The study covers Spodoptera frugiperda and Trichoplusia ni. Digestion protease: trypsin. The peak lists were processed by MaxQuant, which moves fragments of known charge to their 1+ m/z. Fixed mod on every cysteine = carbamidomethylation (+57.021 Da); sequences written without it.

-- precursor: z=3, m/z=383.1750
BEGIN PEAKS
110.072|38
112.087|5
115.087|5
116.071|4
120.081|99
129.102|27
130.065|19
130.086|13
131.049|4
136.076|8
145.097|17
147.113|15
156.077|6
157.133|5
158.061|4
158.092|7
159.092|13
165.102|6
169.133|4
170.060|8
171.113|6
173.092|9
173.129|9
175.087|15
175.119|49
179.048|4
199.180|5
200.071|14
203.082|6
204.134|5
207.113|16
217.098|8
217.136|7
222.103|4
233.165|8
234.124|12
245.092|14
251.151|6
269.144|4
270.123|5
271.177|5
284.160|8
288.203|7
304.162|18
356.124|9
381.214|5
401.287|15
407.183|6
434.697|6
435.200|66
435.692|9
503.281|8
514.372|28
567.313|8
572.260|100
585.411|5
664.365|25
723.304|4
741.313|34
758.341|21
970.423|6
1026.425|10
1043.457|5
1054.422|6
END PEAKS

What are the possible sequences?
NFQWHMER
Conf.: 99%

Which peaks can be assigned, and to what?
immonium H (110.072), immonium R-NH3 (112.087), immonium F (120.081), y1-NH3 (158.092), immonium W (159.092), y1 (175.119), a2 (234.124), b2-NH3 (245.092), y2 (304.162), y6-H2O++ (434.697), y3 (435.200), y4 (572.260), y5-NH3 (741.313), y5 (758.341)

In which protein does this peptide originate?
SFRICE_000228 (SFRICE_000228, A0A2H1V354, Spodoptera frugiperda), residues 227 to 234 (shared; other genes: 2).

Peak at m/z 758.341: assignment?
Ion y5 is the peak at m/z 758.341: the last 5 residues (WHMER), charge 1+.

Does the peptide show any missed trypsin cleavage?
None were missed.

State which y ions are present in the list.
y1, y2, y3, y4 and y5.